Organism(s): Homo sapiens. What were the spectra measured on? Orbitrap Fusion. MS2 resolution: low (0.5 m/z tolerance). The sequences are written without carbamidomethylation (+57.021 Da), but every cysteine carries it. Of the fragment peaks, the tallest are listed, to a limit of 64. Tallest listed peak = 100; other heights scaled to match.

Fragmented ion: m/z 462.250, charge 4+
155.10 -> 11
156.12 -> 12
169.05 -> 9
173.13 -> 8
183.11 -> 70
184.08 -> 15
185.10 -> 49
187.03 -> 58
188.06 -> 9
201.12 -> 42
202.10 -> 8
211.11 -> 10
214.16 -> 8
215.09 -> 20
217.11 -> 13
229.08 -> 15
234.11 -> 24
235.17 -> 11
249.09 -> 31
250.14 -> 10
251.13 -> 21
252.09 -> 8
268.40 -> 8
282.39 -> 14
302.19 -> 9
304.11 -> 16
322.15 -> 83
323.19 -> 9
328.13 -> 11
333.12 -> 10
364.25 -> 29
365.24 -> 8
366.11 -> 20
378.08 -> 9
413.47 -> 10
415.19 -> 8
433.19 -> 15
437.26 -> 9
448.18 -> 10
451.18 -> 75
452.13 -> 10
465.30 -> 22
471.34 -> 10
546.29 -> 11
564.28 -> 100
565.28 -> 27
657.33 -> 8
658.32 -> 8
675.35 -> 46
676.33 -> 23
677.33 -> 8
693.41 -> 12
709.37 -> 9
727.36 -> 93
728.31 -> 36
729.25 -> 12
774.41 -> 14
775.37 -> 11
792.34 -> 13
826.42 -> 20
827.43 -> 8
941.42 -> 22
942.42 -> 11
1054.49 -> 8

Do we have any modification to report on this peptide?
Yes, record a heavy SILAC label on K5 and a heavy SILAC label on R15.

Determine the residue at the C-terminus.
R, arginine.

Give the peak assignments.
185.10: y1+
201.12: a2+
211.11: b2-H2O+
229.08: b2+
304.11: y2-H2O+
322.15: y2+
328.13: b3+
364.25: y5++
433.19: y3-H2O+
451.18: y3+
452.13: y3+ isotope
471.34: y7++
546.29: y4-H2O+
564.28: y4+
565.28: y4+ isotope
675.35: b6-H2O+
693.41: b6+
709.37: y5-H2O+
727.36: y5+
728.31: y5+ isotope
774.41: b7-H2O+
792.34: b7+
826.42: y6+
827.43: y6+ isotope
941.42: y7+
942.42: y7+ isotope
1054.49: y8+

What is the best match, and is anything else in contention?
EVVNK[Label:13C(6)15N(2)]DVLDVYIEHR[Label:13C(6)15N(4)] (prob. 0.99)

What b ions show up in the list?
b2, b3, b6 and b7.

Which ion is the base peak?
m/z 564.28 is due to y4+, that is, the last 4 residues (IEHR), charge 1+.

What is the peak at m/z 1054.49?
Peak at m/z 1054.49, assigned y8+: the last 8 residues (LDVYIEHR), charge 1+.

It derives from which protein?
DNA replication licensing factor MCM7 (MCM7, P33993), residues 92 to 106.